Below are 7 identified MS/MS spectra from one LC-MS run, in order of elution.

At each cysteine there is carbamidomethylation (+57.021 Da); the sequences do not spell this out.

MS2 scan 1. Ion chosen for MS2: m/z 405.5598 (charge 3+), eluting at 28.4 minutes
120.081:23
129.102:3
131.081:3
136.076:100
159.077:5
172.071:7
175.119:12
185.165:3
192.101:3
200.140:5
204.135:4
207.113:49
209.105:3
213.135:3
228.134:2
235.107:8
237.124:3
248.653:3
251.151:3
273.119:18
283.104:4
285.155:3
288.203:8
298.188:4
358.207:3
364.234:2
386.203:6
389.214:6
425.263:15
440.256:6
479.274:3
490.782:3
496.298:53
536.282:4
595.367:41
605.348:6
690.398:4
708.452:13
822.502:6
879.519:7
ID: AYTGNLVAHLR
Confidence: 0.99
Calculated mass: 1213.6568 Da; Bonds covered: 9 of 10; Protein's organism: Olea europaea; Observed mass: 1213.658 Da
Identified fragments:
- int(TG-28), 131.081
- immonium Y, 136.076
- int(TG), 159.077
- int(GN), 172.071
- y1, 175.119
- int(NL-28), 200.140
- a2, 207.113
- int(AH), 209.105
- y3^2, 213.135
- int(NL), 228.134
- b2, 235.107
- y4^2, 248.653
- int(HL), 251.151
- int(TGN), 273.119
- int(GNL), 285.155
- y2, 288.203
- y5^2, 298.188
- int(TGNL), 386.203
- y3, 425.263
- y8^2, 440.256
- y4-17, 479.274
- y9^2, 490.782
- y4, 496.298
- y5, 595.367
- y6, 708.452
- y7, 822.502
- y8, 879.519

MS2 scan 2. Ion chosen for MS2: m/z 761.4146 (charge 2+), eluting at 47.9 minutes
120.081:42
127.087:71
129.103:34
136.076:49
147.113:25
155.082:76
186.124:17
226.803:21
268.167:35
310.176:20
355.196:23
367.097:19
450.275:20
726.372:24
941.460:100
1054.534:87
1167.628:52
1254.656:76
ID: GPLSLLSQTDSLYK
Confidence: 0.99
Calculated mass: 1520.8086 Da; Bonds covered: 8 of 13; Observed mass: 1520.815 Da
Identified fragments:
- a2, 127.087
- y1-18, 129.103
- immonium Y, 136.076
- y1, 147.113
- b2, 155.082
- b3, 268.167
- y2, 310.176
- b4, 355.196
- b5-18, 450.275
- y6, 726.372
- y8, 941.460
- y9, 1054.534
- y10, 1167.628
- y11, 1254.656

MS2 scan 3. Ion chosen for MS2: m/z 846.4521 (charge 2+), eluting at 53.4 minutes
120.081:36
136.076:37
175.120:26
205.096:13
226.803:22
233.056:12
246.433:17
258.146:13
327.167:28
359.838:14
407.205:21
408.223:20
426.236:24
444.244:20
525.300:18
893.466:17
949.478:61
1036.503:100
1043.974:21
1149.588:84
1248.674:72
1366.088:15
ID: GSISVVLSGGSLIDTMR
Confidence: 0.90
Calculated mass: 1690.8924 Da; Bonds covered: 7 of 16; Protein's organism: Olea europaea; Observed mass: 1690.890 Da
Identified fragments:
- y1, 175.120
- b3, 258.146
- b4-18, 327.167
- y3, 407.205
- b5-18, 426.236
- b5, 444.244
- b6-18, 525.300
- y9, 949.478
- y10, 1036.503
- y11, 1149.588
- y12, 1248.674

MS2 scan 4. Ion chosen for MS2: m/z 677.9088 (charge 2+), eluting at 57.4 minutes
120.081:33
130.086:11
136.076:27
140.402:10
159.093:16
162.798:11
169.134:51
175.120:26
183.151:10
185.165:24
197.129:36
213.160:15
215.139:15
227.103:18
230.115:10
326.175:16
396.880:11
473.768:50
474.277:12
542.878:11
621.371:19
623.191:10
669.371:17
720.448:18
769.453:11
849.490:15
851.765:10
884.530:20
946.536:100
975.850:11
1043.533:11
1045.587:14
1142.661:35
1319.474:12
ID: LVPVPEVVTVFR
Confidence: 0.99
Calculated mass: 1353.8020 Da; Bonds covered: 7 of 11; Observed mass: 1353.803 Da
Identified fragments:
- immonium F, 120.081
- int(VP-28), 169.134
- y1, 175.120
- a2, 185.165
- int(VP), 197.129
- b2, 213.160
- int(PE), 227.103
- y8^2, 473.768
- y5, 621.371
- y6, 720.448
- y7, 849.490
- y8, 946.536
- y9, 1045.587
- y10, 1142.661

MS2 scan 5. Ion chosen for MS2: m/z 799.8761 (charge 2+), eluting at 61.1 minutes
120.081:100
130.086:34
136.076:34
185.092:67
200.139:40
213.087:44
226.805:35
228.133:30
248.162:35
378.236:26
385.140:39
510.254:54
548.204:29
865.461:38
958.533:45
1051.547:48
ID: DPDGYWIEIFDTK
Confidence: 0.99
Calculated mass: 1597.7300 Da; Bonds covered: 6 of 12; Protein's organism: Olea europaea; Observed mass: 1597.738 Da
Identified fragments:
- immonium F, 120.081
- y1-17, 130.086
- immonium Y, 136.076
- a2, 185.092
- b2, 213.087
- y2, 248.162
- b4, 385.140
- y4, 510.254
- b5, 548.204
- y7, 865.461
- y8, 1051.547

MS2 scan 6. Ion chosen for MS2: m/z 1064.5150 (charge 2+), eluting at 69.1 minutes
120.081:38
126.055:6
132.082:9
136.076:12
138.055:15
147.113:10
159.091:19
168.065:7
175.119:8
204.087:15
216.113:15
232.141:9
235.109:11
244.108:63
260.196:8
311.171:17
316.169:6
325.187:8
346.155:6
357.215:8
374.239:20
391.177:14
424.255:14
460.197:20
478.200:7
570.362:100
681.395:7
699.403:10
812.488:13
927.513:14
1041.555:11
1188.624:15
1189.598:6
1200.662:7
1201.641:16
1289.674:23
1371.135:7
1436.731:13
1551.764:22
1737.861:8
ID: GWFSVDFTFNDLEPVNLK
Confidence: 0.90
Calculated mass: 2127.0313 Da; Bonds covered: 14 of 17; Protein's organism: Olea europaea; Observed mass: 2127.015 Da
Identified fragments:
- immonium F, 120.081
- y1, 147.113
- immonium W, 159.091
- a2, 216.113
- int(FS), 235.109
- b2, 244.108
- y2, 260.196
- int(PVN), 311.171
- y3-17, 357.215
- y3, 374.239
- b3, 391.177
- int(PVNL), 424.255
- b4-18, 460.197
- y5, 570.362
- y6-18, 681.395
- y6, 699.403
- y7, 812.488
- y8, 927.513
- y9, 1041.555
- y10, 1188.624
- y11, 1289.674
- y12, 1436.731
- y13, 1551.764
- y15, 1737.861

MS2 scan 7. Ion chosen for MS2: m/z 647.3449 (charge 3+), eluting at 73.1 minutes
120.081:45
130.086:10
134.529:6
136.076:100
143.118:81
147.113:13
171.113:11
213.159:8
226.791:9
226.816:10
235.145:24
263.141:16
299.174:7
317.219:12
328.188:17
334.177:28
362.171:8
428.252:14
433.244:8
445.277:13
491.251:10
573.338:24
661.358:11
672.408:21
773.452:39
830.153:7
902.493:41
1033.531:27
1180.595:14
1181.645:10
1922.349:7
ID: GIYVLDVFMETVQQGIK
Confidence: 0.99
Calculated mass: 1939.0125 Da; Bonds covered: 13 of 16; Protein's organism: Olea europaea; Observed mass: 1939.013 Da
Identified fragments:
- immonium F, 120.081
- y1-17, 130.086
- immonium Y, 136.076
- a2, 143.118
- y1, 147.113
- b2, 171.113
- int(VL), 213.159
- int(YV-28), 235.145
- int(YV), 263.141
- int(QGI), 299.174
- y3, 317.219
- y6-17^2, 328.188
- b3, 334.177
- int(DVF), 362.171
- y4-17, 428.252
- b4, 433.244
- y4, 445.277
- int(YVLD), 491.251
- y5, 573.338
- b6, 661.358
- y6, 672.408
- y7, 773.452
- y8, 902.493
- y9, 1033.531
- y10, 1180.595

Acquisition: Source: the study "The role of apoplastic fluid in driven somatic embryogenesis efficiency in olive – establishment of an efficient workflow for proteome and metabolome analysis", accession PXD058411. The analysed material came from Olea europaea subsp. europaea. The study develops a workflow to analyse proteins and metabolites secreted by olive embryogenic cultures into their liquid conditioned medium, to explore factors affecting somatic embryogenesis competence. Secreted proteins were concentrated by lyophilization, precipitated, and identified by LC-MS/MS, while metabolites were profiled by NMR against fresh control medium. The protease used was trypsin. Which instrument? Orbitrap Exploris 240.